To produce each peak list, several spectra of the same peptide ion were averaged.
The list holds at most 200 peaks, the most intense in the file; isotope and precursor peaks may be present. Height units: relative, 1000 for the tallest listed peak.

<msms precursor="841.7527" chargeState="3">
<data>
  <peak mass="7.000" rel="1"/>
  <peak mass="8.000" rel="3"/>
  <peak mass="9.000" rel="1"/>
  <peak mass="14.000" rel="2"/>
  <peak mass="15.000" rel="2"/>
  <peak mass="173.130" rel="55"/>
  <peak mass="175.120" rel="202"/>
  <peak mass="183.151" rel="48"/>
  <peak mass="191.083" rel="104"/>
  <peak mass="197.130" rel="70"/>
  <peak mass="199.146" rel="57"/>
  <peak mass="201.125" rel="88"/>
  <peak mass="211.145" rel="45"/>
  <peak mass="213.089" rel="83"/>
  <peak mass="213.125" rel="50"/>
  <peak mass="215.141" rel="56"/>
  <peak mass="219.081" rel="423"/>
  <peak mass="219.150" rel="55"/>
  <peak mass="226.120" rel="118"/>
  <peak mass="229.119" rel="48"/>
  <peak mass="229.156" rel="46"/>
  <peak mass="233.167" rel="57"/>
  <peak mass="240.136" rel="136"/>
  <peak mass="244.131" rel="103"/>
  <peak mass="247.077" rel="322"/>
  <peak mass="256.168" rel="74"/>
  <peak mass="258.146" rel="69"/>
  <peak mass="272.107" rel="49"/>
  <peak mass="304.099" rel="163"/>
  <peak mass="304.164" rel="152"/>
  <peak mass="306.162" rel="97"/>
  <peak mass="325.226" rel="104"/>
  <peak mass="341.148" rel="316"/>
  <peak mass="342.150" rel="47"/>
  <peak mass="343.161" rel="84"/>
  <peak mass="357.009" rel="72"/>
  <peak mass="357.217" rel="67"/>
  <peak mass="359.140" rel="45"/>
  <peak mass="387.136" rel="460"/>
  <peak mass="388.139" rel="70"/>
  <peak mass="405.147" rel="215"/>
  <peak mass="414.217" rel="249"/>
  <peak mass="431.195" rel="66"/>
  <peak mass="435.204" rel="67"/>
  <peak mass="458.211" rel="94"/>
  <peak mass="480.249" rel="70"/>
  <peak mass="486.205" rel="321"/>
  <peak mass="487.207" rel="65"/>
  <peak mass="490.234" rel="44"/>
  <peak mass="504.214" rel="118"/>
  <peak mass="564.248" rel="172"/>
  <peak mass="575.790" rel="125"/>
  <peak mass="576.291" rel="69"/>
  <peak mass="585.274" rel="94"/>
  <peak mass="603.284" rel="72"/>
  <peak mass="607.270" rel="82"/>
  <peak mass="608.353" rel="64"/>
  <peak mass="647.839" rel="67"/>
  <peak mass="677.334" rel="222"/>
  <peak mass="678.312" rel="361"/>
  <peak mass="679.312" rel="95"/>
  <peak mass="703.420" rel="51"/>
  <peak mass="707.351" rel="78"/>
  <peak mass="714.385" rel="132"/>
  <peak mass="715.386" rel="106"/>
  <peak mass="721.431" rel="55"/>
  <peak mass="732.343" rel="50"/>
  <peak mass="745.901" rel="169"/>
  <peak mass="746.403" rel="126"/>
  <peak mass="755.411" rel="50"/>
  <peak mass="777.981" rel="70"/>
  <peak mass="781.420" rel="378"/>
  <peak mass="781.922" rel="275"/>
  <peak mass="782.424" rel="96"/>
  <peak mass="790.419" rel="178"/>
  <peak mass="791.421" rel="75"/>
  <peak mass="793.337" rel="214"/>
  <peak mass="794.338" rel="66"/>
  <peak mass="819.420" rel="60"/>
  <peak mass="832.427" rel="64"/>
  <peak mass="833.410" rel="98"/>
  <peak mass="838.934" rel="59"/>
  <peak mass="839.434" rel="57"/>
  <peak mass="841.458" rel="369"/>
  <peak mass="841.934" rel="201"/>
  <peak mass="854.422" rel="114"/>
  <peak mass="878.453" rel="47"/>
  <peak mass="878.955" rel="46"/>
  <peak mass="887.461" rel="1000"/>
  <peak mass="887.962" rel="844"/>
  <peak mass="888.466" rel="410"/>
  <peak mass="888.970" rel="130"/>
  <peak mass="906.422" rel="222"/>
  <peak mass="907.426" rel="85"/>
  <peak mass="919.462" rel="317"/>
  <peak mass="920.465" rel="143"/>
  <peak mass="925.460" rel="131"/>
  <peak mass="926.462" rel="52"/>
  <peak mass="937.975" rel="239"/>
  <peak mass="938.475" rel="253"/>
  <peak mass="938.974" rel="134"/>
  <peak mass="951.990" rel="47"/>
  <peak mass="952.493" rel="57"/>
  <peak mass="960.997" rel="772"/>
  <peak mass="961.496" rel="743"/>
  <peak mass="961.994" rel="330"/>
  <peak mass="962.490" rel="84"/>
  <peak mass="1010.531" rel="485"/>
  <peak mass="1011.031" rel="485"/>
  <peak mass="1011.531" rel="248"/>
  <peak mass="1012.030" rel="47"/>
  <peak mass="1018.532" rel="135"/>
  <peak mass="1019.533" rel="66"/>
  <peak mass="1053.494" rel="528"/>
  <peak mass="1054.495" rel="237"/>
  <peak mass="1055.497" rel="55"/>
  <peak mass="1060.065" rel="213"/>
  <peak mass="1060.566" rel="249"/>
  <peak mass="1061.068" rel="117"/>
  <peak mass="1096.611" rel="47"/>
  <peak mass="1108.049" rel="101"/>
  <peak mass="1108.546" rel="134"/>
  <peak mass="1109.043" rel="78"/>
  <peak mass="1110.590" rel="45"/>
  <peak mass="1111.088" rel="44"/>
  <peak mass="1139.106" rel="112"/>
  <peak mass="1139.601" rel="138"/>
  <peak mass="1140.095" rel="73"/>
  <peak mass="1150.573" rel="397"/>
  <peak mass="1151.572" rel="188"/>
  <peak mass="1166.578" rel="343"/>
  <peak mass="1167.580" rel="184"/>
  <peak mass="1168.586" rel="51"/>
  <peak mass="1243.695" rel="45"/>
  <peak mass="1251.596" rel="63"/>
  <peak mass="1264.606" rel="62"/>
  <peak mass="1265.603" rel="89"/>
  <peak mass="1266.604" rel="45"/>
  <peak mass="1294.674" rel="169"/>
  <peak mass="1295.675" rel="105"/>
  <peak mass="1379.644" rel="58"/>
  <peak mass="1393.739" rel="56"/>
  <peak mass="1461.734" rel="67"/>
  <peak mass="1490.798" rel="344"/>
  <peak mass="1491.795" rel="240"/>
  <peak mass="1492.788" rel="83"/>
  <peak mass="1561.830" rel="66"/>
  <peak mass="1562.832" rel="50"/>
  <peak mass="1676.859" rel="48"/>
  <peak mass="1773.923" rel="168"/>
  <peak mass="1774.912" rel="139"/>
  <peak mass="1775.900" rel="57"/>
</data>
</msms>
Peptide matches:
* DMGTVVFPDAPVKIFLDASSEER, 0.99
Mods: none; Monoisotopic mass: 2522.2363 Da; Intensity explained: 69%; Protein match: Cytidylate kinase (cmk, P0A6I0); Position in protein: 132-154; Species: Escherichia coli; Order not shown by the fragments: D1-M2, S19-E21
Peak assignments:
y1 175.120
y2 304.164
y5 607.270
y6 678.312
y7 793.337
y8 906.422
y9 1053.494
y10 1166.578
y11 1294.674
y11(2+) 647.839
y12 1393.739
y13 1490.798
y13(2+) 745.901
y14 1561.830
y14(2+) 781.420
y15 1676.859
y15(2+) 838.934
y16 1773.923
y16(2+) 887.461
y17(2+) 960.997
y18(2+) 1010.531
y19(2+) 1060.065
y21(2+) 1139.106
b2 247.077
b3 304.099
b4 405.147
b5 504.214
b6 603.284
y16-H2O(2+) 878.453
y17-H2O(2+) 951.990
b4-H2O 387.136
b5-H2O 486.205
b6-H2O 585.274
b7-H2O 732.343
a2 219.081
int(TV-CO) 173.130
int(PV) 197.130
int(VV) 199.146
int(TV) 201.125
int(PD) 213.089
int(LD) 229.119
int(GTV-H2O) 240.136
int(GTV) 258.146
int(PVK) 325.226
int(GTVV) 357.217
int(FPDA) 431.195
int(PDAPV) 480.249
int(PDAPVK) 608.353
b4-H2O+i 388.139
b5-H2O+i 487.207
y6+i 679.312
y13(2+)+i 746.403
y14(2+)+i 781.922
y14(2+)+2i 782.424
y7+i 794.338
y15(2+)+i 839.434
y16-H2O(2+)+i 878.955
y16(2+)+i 887.962
y16(2+)+2i 888.466
y16(2+)+3i 888.970
y8+i 907.426
y17-H2O(2+)+i 952.493
y17(2+)+i 961.496
y17(2+)+2i 961.994
y17(2+)+3i 962.490
y18(2+)+i 1011.031
y18(2+)+2i 1011.531
y18(2+)+3i 1012.030
y9+i 1054.495
y9+2i 1055.497
y19(2+)+i 1060.566
y19(2+)+2i 1061.068
y21(2+)+i 1139.601
y21(2+)+2i 1140.095
y10+i 1167.580
y10+2i 1168.586
y11+i 1295.675
y13+i 1491.795
y13+2i 1492.788
y14+i 1562.832
y16+i 1774.912
y16+2i 1775.900

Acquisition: Derived from Escherichia coli. Fragmentation technique: HCD.